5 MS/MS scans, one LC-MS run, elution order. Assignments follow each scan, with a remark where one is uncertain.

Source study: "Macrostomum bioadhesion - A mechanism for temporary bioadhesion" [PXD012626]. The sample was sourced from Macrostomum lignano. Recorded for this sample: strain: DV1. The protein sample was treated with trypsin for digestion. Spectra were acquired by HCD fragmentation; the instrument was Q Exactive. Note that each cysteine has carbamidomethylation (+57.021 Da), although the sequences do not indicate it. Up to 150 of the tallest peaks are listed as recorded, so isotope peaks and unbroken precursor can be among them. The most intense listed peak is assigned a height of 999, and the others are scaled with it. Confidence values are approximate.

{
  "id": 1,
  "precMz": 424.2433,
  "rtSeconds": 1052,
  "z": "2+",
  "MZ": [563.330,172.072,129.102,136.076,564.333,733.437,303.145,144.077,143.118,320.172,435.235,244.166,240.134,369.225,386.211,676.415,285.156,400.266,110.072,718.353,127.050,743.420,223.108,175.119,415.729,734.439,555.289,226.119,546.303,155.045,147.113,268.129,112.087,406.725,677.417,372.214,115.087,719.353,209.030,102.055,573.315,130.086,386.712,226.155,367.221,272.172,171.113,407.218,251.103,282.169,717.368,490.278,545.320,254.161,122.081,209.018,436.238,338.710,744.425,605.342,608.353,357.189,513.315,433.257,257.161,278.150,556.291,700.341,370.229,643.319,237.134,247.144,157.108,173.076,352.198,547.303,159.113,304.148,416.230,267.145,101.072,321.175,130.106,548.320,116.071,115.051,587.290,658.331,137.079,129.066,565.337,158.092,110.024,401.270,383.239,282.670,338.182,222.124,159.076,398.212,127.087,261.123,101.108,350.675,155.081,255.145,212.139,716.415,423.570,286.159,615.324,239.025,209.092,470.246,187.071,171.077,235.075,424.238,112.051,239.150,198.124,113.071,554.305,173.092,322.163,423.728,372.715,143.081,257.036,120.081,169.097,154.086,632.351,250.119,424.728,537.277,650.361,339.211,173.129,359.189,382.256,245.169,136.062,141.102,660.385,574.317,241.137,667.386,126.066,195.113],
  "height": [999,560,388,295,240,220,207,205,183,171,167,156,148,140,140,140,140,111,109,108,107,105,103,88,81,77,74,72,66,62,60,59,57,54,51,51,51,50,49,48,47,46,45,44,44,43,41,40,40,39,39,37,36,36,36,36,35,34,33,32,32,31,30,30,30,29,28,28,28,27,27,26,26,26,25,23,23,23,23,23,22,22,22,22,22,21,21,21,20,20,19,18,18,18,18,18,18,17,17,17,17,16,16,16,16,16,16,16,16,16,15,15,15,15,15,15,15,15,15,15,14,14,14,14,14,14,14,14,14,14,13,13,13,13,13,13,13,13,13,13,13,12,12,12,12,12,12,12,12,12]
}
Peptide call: NGIYRPK (confidence 99%)
Fragment assignments:
ion	m/z
immonium K	101.108
immonium R-NH3	112.087
y1-H2O	129.102
y1-NH3	130.086
y1-H2O isotope	130.106
immonium Y	136.076
immonium Y isotope	137.079
internal GI-CO	143.118
a2	144.077
y1	147.113
b2-NH3	155.045
internal GI	171.113
b2	172.072
b2 isotope	173.076
y2-H2O	226.155
y2	244.166
y2 isotope	245.169
internal RP	254.161
a3	257.161
b3-H2O	267.145
b3-NH3	268.129
y4++	282.169
y4++ isotope	282.670
b3	285.156
b3 isotope	286.159
internal YR	320.172
internal YR isotope	321.175
y5++	338.710
y5++ isotope	339.211
y6++	367.221
y3-H2O	382.256
y3-NH3	383.239
y3	400.266
y3 isotope	401.270
parent-NH3++	415.729
parent-NH3++ isotope	416.230
internal IYR	433.257
internal GIYR	490.278
y4-H2O	545.320
y4-NH3	546.303
y4-NH3 isotope	547.303
y4	563.330
y4 isotope	564.333
y4 2nd isotope	565.337
b5-NH3	587.290
y5	676.415
y5 isotope	677.417
y6-NH3	716.415
y6	733.437
y6 isotope	734.439

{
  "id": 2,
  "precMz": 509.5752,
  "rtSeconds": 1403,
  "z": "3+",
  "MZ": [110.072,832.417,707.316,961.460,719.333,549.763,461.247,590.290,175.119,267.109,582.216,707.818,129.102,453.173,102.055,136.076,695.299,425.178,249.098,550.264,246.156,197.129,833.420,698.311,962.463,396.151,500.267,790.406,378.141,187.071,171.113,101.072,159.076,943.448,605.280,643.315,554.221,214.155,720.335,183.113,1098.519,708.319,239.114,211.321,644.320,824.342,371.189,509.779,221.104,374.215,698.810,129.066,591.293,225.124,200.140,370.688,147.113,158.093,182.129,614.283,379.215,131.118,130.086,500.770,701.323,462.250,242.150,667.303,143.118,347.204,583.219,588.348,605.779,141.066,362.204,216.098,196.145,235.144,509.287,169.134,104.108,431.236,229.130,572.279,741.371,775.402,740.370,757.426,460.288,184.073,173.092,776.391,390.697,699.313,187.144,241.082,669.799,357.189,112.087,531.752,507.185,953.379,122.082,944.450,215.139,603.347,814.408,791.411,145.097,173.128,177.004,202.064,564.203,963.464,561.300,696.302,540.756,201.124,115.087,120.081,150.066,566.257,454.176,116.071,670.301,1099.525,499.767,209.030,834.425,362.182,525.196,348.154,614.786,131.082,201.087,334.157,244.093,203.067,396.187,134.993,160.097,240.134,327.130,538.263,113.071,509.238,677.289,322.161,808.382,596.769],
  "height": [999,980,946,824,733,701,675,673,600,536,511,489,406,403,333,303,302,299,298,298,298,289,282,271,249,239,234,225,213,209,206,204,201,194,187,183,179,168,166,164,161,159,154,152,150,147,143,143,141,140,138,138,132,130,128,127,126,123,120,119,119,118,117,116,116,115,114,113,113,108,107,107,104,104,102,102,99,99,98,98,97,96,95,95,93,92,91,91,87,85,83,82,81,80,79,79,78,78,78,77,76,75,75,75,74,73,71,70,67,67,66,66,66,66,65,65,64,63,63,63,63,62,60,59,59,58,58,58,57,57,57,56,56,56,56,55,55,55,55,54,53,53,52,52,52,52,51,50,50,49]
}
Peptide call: IGEEHELEESQAR (confidence 99%)
Fragment assignments:
ion	m/z
immonium Q	101.072
immonium E	102.055
immonium H	110.072
immonium R-NH3	112.087
a2	143.118
y1-NH3	158.093
internal GE-CO	159.076
b2	171.113
y1	175.119
internal GE	187.071
internal SQ	216.098
y2-NH3	229.130
internal EH-CO	239.114
y2	246.156
internal EH-H2O	249.098
internal EH	267.109
b6++	348.154
y3-NH3	357.189
y3	374.215
internal EEH-H2O	378.141
internal EEH	396.151
internal GEEH	453.173
internal GEEH isotope	454.176
y4	461.247
y4 isotope	462.250
internal EHEL	509.238
internal EEHE	525.196
a5	538.263
y9-H2O++	540.756
y9++	549.763
y9++ isotope	550.264
b5	566.257
y5-H2O	572.279
y5	590.290
y5 isotope	591.293
y10-H2O++	605.280
y10-H2O++ isotope	605.779
y10++	614.283
y10++ isotope	614.786
a6	667.303
y11-H2O++	669.799
y11-H2O++ isotope	670.301
b6-H2O	677.289
b6	695.299
b6 isotope	696.302
y12-H2O++	698.311
y12-H2O++ isotope	698.810
y12-H2O++ 2nd isotope	699.313
y6-H2O	701.323
y12++	707.316
y12++ isotope	707.818
y12++ 2nd isotope	708.319
y6	719.333
y6 isotope	720.335
b7	808.382
y7-H2O	814.408
y7	832.417
y7 isotope	833.420
y7 2nd isotope	834.425
y8-H2O	943.448
y8-H2O isotope	944.450
y8	961.460
y8 isotope	962.463
y8 2nd isotope	963.464
y9	1098.519
y9 isotope	1099.525

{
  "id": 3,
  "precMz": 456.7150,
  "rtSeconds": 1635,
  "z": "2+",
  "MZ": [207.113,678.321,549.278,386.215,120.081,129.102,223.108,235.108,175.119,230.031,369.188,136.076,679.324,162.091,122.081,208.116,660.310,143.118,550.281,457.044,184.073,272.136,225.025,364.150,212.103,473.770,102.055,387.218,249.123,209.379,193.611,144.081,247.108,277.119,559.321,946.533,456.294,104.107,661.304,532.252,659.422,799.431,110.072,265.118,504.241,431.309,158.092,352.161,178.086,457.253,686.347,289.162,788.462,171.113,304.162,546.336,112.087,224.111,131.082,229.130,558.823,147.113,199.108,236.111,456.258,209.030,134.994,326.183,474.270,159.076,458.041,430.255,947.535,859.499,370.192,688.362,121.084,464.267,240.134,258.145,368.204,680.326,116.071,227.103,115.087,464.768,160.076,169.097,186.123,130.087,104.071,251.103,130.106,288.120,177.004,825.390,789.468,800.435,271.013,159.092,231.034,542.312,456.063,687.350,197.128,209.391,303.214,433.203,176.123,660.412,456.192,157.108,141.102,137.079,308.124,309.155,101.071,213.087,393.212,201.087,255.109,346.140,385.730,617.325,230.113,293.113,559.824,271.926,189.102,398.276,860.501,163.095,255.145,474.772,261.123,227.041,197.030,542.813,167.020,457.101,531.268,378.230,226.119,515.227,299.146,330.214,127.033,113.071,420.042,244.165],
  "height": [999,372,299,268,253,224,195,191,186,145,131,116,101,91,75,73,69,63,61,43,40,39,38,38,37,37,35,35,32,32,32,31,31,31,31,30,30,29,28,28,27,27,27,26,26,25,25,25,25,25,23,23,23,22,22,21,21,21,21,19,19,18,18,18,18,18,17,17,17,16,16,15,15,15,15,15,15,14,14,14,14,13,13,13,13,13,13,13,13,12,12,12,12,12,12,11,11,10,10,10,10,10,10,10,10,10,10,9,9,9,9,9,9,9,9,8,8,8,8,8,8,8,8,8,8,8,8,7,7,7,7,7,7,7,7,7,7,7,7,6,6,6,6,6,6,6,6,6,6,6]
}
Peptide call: SFEYPNR (confidence 99%)
Fragment assignments:
ion	m/z
immonium E	102.055
immonium R-NH3	112.087
immonium F	120.081
immonium F isotope	121.084
immonium Y	136.076
immonium Y isotope	137.079
y1-H2O	157.108
y1-NH3	158.092
y1	175.119
y1 isotope	176.123
a2	207.113
a2 isotope	208.116
internal PN	212.103
b2	235.108
b2 isotope	236.111
internal FE-CO	249.123
internal YP	261.123
internal EY-CO	265.118
y2-NH3	272.136
internal FE	277.119
y2	289.162
internal EY	293.113
b3-H2O	346.140
b3	364.150
y3-H2O	368.204
y3-NH3	369.188
y3-NH3 isotope	370.192
y3	386.215
y3 isotope	387.218
y4-H2O	531.268
y4-NH3	532.252
y4	549.278
y4 isotope	550.281
y5-H2O	660.310
y5	678.321
y5 isotope	679.324
y5 2nd isotope	680.326
y6	825.390

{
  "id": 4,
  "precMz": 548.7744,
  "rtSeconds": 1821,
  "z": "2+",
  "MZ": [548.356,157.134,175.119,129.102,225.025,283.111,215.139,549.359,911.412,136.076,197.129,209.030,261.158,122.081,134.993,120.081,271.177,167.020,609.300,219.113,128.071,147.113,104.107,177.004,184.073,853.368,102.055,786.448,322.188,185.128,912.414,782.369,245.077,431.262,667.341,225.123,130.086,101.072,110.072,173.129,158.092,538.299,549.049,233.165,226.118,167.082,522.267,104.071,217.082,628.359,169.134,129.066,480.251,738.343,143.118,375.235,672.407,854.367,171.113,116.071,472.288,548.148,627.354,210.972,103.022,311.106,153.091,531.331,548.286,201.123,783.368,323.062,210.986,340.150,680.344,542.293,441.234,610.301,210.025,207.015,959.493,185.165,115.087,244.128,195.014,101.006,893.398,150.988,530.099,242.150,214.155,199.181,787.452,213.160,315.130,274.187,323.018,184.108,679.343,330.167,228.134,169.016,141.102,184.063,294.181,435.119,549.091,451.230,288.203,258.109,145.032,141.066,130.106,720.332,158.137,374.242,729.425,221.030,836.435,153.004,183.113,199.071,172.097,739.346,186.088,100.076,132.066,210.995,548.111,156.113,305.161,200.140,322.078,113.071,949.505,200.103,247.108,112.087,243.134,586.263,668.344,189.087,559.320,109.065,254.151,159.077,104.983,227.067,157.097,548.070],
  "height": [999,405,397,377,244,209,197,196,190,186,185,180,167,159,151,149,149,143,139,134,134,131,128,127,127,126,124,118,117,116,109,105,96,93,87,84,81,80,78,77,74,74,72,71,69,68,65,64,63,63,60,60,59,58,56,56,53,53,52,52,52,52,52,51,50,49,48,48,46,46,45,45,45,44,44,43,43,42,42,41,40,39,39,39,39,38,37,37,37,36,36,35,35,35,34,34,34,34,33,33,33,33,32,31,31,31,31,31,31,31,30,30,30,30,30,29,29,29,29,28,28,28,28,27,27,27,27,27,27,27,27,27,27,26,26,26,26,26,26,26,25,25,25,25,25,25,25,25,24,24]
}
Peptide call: ALEDEYTVR via the M+1 peak (confidence 80%); alternatively none of these (confidence 20%)
Fragment assignments:
ion	m/z
immonium E	102.055
immonium R-NH3	112.087
immonium Y	136.076
a2	157.134
y1-NH3	158.092
a2 isotope	158.137
y1	175.119
b2	185.128
y2	274.187
y3	375.235
y4	538.299
y5	667.341
y5 isotope	668.344
y6	782.369
y6 isotope	783.368
y7-H2O	893.398
y7	911.412
y7 isotope	912.414

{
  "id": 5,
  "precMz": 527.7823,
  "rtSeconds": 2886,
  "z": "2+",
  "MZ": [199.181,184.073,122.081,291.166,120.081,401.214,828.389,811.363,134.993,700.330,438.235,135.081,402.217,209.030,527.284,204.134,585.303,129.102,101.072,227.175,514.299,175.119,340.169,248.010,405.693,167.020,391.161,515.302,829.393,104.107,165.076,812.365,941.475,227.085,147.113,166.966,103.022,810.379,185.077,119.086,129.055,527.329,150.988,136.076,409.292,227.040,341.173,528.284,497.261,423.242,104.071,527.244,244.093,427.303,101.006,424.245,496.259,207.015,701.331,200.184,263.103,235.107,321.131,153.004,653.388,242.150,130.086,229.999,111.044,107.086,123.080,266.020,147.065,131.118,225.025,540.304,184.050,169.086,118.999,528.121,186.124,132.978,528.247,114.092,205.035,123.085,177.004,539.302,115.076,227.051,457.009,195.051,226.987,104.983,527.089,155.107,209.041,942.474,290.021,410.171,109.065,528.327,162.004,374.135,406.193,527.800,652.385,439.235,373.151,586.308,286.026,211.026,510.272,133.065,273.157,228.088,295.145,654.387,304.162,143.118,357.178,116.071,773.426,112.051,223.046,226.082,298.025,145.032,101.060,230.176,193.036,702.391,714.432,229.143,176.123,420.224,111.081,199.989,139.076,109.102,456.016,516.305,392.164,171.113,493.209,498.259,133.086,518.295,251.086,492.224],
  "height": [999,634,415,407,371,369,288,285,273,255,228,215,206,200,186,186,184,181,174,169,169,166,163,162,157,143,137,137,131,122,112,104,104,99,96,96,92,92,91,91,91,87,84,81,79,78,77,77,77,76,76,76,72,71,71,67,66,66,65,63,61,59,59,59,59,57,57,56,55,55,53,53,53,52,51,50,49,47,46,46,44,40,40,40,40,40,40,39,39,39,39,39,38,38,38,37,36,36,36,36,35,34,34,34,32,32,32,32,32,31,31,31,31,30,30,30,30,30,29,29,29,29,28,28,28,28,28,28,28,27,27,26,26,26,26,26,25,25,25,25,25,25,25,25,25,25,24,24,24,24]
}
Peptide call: LLQDFFSGK (confidence 99%)
Fragment assignments:
ion	m/z
immonium Q	101.072
immonium F	120.081
y1-H2O	129.102
y1-NH3	130.086
y1	147.113
y2-H2O	186.124
a2	199.181
a2 isotope	200.184
y2	204.134
b2	227.175
y3-H2O	273.157
y3	291.166
internal LQD	357.178
internal QDF	391.161
internal QDF isotope	392.164
y7-H2O++	405.693
y7-H2O++ isotope	406.193
internal DFF	410.171
y4-H2O	420.224
y4	438.235
y4 isotope	439.235
y5	585.303
y5 isotope	586.308
y6	700.330
y6 isotope	701.331
y7-H2O	810.379
y7-NH3	811.363
y7-NH3 isotope	812.365
y7	828.389
y7 isotope	829.393
y8	941.475
y8 isotope	942.474